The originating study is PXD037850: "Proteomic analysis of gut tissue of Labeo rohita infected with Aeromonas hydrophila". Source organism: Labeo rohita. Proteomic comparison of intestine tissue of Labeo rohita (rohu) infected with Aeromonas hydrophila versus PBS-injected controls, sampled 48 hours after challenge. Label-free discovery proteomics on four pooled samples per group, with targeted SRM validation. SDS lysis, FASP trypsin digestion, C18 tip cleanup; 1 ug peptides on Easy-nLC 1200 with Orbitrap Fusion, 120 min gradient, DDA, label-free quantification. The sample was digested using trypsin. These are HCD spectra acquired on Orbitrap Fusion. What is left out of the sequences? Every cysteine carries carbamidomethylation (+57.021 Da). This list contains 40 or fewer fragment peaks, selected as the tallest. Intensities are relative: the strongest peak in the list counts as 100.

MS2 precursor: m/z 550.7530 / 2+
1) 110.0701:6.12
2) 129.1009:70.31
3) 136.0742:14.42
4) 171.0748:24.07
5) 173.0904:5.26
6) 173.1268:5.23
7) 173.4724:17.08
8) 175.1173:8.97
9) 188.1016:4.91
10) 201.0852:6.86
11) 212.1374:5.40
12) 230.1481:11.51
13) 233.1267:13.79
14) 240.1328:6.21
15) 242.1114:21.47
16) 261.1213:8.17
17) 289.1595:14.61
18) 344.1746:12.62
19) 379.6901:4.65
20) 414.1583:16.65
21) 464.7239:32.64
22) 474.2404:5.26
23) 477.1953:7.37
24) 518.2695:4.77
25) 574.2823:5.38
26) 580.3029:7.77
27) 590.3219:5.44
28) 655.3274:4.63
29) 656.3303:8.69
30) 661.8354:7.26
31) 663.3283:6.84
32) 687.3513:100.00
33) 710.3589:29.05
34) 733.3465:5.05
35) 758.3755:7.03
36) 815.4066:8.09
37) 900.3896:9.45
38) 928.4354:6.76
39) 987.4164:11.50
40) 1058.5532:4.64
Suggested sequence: GDP[+15.9949]GAP[+15.9949]GIDNR
ID confidence: likely, 75%
Runners-up: something else - long shot, 25%
Marked peaks:
1) 110.0701:6.12 [unassigned]
2) 129.1009:70.31 [unassigned]
3) 136.0742:14.42 [unassigned]
4) 171.0748:24.07 [unassigned]
5) 173.0904:5.26 [unassigned]
6) 173.1268:5.23 [unassigned]
7) 173.4724:17.08 [unassigned]
8) 175.1173:8.97 [y(1)]
9) 188.1016:4.91 [unassigned]
10) 201.0852:6.86 [unassigned]
11) 212.1374:5.40 [unassigned]
12) 230.1481:11.51 [unassigned]
13) 233.1267:13.79 [unassigned]
14) 240.1328:6.21 [unassigned]
15) 242.1114:21.47 [int. P[+15.9949]GA]
16) 261.1213:8.17 [unassigned]
17) 289.1595:14.61 [y(2)]
18) 344.1746:12.62 [y(6)²⁺]
19) 379.6901:4.65 [y(7)²⁺]
20) 414.1583:16.65 [b(5)]
21) 464.7239:32.64 [y(9)²⁺]
22) 474.2404:5.26 [unassigned]
23) 477.1953:7.37 [unassigned]
24) 518.2695:4.77 [unassigned]
25) 574.2823:5.38 [y(5)]
26) 580.3029:7.77 [unassigned]
27) 590.3219:5.44 [unassigned]
28) 655.3274:4.63 [unassigned]
29) 656.3303:8.69 [unassigned]
30) 661.8354:7.26 [unassigned]
31) 663.3283:6.84 [unassigned]
32) 687.3513:100.00 [unassigned]
33) 710.3589:29.05 [unassigned]
34) 733.3465:5.05 [unassigned]
35) 758.3755:7.03 [y(7)]
36) 815.4066:8.09 [y(8)]
37) 900.3896:9.45 [unassigned]
38) 928.4354:6.76 [y(9)]
39) 987.4164:11.50 [unassigned]
40) 1058.5532:4.64 [unassigned]